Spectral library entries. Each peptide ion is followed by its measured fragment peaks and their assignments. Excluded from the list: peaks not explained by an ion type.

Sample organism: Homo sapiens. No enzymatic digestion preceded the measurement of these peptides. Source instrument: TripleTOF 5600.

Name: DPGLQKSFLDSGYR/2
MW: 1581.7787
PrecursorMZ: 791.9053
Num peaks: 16
136.077 11 imm. Y
270.106 14 b3
383.197 10 b4
482.237 44 y4
511.256 11 b5
734.376 100 y13^2
944.440 51 y8
986.543 10 b9
1072.538 21 y9
1083.534 19 b10-H2O
1101.552 11 b10
1200.602 27 y10
1352.717 11 y12-H2O
1370.700 23 y12
1408.649 10 b13
1449.751 12 y13-H2O
Certainty: 99%

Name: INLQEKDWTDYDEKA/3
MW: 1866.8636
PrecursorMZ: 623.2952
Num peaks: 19
136.077 48 imm. Y
201.123 32 y2-NH3
211.110 41 b2-NH3
218.147 28 y2
228.132 67 b2
329.184 38 y3-H2O
341.217 43 b3
347.193 33 y3
625.283 44 y5
740.307 51 y6
764.334 35 y12^2
820.872 100 y13^2
841.351 47 y7
877.901 68 y14^2
1027.431 28 y8
1142.472 29 y9
1399.606 40 y11
1509.670 37 y12-H2O
1737.771 34 y14-NH3
Certainty: 99%